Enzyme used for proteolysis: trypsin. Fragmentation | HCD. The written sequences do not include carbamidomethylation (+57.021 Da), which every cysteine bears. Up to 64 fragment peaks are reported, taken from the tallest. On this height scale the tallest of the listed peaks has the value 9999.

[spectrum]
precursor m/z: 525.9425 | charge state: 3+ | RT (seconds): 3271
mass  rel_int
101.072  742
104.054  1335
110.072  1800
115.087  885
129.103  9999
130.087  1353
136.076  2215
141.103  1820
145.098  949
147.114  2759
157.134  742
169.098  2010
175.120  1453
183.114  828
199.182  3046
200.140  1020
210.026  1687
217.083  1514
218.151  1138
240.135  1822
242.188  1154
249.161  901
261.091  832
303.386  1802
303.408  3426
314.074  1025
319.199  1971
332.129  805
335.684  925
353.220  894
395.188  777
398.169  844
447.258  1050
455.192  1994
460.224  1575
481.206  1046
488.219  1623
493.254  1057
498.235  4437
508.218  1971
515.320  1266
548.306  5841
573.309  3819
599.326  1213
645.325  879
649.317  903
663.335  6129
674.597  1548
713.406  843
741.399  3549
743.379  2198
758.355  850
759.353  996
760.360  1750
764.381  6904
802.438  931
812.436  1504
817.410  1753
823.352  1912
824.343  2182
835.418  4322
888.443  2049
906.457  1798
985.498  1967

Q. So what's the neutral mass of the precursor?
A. (m/z − 1.00728) × 3 = 1574.806 Da.

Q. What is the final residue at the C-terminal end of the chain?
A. Lysine [K].

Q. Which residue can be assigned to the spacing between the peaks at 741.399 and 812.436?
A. The residue matching the gap of 71.037 is alanine (A), residue mass 71.037.

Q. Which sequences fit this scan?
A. LKEMAPAATDTQTAK
Est. probability: 99%

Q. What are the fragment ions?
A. 101.072: imm Q, 104.054: imm M, 129.103: y1-H2O, 130.087: y1-NH3, 141.103: internal-AP-CO, 147.114: y1, 169.098: internal-AP, 200.140: y2-H2O, 217.083: internal-TD, 218.151: y2, 240.135: internal-APA, 242.188: b2, 261.091: internal-EM, 319.199: y3, 332.129: internal-EMA, 335.684: b6++, 353.220: b3-H2O, 447.258: y4, 460.224: internal-KEMA, 493.254: y10-H2O++, 548.306: y5, 573.309: b5, 645.325: y6-H2O, 663.335: y6, 713.406: a7, 741.399: b7, 764.381: y7, 812.436: b8, 817.410: y8-H2O, 835.418: y8, 888.443: y9-H2O, 906.457: y9, 985.498: y10-H2O

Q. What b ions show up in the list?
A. b2, b5, b6, b7 and b8.